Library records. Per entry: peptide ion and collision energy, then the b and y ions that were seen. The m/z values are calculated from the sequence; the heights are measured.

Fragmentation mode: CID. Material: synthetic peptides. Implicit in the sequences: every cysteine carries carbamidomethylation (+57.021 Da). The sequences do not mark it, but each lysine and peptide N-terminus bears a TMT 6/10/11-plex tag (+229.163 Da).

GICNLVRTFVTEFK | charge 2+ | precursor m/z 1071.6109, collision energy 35
1766.946  34 [b13]
1742.946  13 [y12]
1619.878  83 [b12]
1582.915  9 [y11]
1490.835  17 [b11]
1468.873  6 [y10]
1389.787  38 [b10]
1355.788  21 [y9]
1290.719  15 [b9]
1256.720  21 [y8]
1143.651  19 [b8]
1100.619  38 [y7]
1042.603  68 [b7]
999.571  43 [y6]
928.519  21 [y13²⁺]
886.502  38 [b6]
883.977  30 [b13²⁺]
871.977  19 [y12²⁺]
852.503  32 [y5]
810.443  60 [b12²⁺]
791.961  11 [y11²⁺]
787.433  43 [b5]
753.434  64 [y4]
745.921  6 [b11²⁺]
734.940  21 [y10²⁺]
695.397  13 [b10²⁺]
678.398  6 [y9²⁺]
674.349  36 [b4]
652.387  30 [y3]
645.863  11 [b9²⁺]
628.864  6 [y8²⁺]
572.329  4 [b8²⁺]
560.306  19 [b3]
523.344  92 [y2]
521.805  2 [b7²⁺]
400.276  11 [b2]
376.276  100 [y1]

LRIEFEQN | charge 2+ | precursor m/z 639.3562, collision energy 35
1145.652  4 [b7]
1017.593  12 [b6]
935.458  2 [y7]
888.550  3 [b5]
741.482  8 [b4]
612.439  3 [b3]
573.329  100 [b7²⁺]
537.230  10 [y4]
509.300  48 [b6²⁺]
499.355  5 [b2]
468.233  3 [y7²⁺]
444.779  5 [b5²⁺]
371.245  9 [b4²⁺]
343.254  2 [b1]
261.119  2 [y2]

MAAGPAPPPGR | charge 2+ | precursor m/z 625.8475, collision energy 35
1076.576  6 [b10]
890.484  45 [y10]
825.449  5 [b7]
819.447  33 [y9]
748.410  48 [y8]
728.396  100 [b6]
691.389  29 [y7]
657.359  7 [b5]
594.336  11 [y6]
560.306  40 [b4]
523.299  53 [y5]
503.285  37 [b3]
445.746  1 [y10²⁺]
432.248  36 [b2]
426.246  9 [y4]
410.227  2 [y9²⁺]
361.211  29 [b1]
329.193  6 [y3]

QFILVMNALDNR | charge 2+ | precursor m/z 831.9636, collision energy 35
1488.808  6 [b11]
1374.765  88 [b10]
1305.698  48 [y11]
1259.738  12 [b9]
1158.630  32 [y10]
1146.654  17 [b8]
1075.617  14 [b7]
1045.546  61 [y9]
961.574  21 [b6]
932.462  37 [y8]
731.465  100 [b4]
702.353  17 [y6]
618.381  63 [b3]
588.310  7 [y5]
517.273  3 [y4]
505.297  48 [b2]
404.189  4 [y3]
358.229  39 [b1]
289.162  58 [y2]

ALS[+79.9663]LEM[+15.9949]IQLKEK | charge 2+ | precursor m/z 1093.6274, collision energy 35
1810.979  6 [b11]
1772.963  2 [y10]
1681.936  4 [b10]
1605.965  14 [y9]
1492.881  6 [y8]
1363.838  15 [y7]
1324.678  4 [b9]
1216.803  10 [y6]
1211.594  4 [b8]
1103.719  15 [y5]
1083.536  2 [b7]
975.660  21 [y4]
970.452  10 [b6]
943.527  4 [y11²⁺]
905.993  100 [b11²⁺]
886.985  4 [y10²⁺]
862.576  24 [y3]
841.472  10 [b10²⁺]
823.416  9 [b5]
803.486  7 [y9²⁺]
746.944  1 [y8²⁺]
694.374  1 [b4]
682.423  2 [y7²⁺]
608.905  3 [y6²⁺]
581.290  2 [b3]
505.318  11 [y2]
414.291  13 [b2]
376.276  15 [y1]

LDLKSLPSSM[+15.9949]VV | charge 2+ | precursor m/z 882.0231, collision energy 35
1420.792  5 [y11]
1399.856  2 [b9]
1312.824  3 [b8]
1305.765  16 [y10]
1192.681  4 [y9]
1128.739  66 [b6]
1015.655  12 [b5]
928.623  11 [b4]
835.423  2 [y8]
823.484  100 [b11²⁺]
773.949  72 [b10²⁺]
748.391  3 [y7]
700.432  25 [b9²⁺]
656.916  12 [b8²⁺]
635.307  31 [y6]
613.400  6 [b7²⁺]
596.844  4 [y9²⁺]
571.365  14 [b3]
564.873  23 [b6²⁺]
458.281  29 [b2]
343.254  4 [b1]

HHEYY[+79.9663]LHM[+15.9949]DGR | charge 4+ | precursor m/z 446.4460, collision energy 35
640.244  1 [y9²⁺]
631.262  6 [y5]
576.758  2 [b6²⁺]
575.723  6 [y8²⁺]
520.215  2 [b5²⁺]
517.881  3 [b9³⁺]
504.288  2 [b2]
494.203  3 [y4]
479.539  1 [b8³⁺]
472.852  14 [y10³⁺]
430.527  100 [b7³⁺]
367.229  11 [b1]
347.167  1 [y3]
317.169  5 [b3²⁺]
252.648  3 [b2²⁺]
232.140  4 [y2]

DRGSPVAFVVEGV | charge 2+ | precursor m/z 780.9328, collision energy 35
1386.758  1 [b11]
1257.715  9 [b10]
1216.668  5 [y12]
1158.647  17 [b9]
1060.567  5 [y11]
1059.578  16 [b8]
916.514  2 [y9]
912.510  11 [b7]
841.473  8 [b6]
742.405  3 [b5]
722.393  65 [b12²⁺]
720.393  2 [y7]
693.883  100 [b11²⁺]
649.356  9 [y6]
645.352  4 [b4]
629.361  44 [b10²⁺]
608.838  4 [y12²⁺]
579.827  81 [b9²⁺]
558.320  2 [b3]
502.287  1 [y5]
501.298  3 [b2]
456.759  13 [b7²⁺]
421.240  3 [b6²⁺]
403.219  2 [y4]
345.197  4 [b1]

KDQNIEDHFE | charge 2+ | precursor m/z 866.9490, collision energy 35
1301.710  29 [b7]
1186.683  9 [b6]
1146.470  3 [y9]
1057.641  7 [b5]
1031.443  5 [y8]
944.557  3 [b4]
903.384  1 [y7]
830.514  2 [b3]
793.422  47 [b9²⁺]
789.341  5 [y6]
719.888  63 [b8²⁺]
702.455  27 [b2]
676.257  3 [y5]
651.359  100 [b7²⁺]
593.845  8 [b6²⁺]
587.428  5 [b1]
547.215  3 [y4]
529.324  4 [b5²⁺]
432.188  10 [y3]
295.129  1 [y2]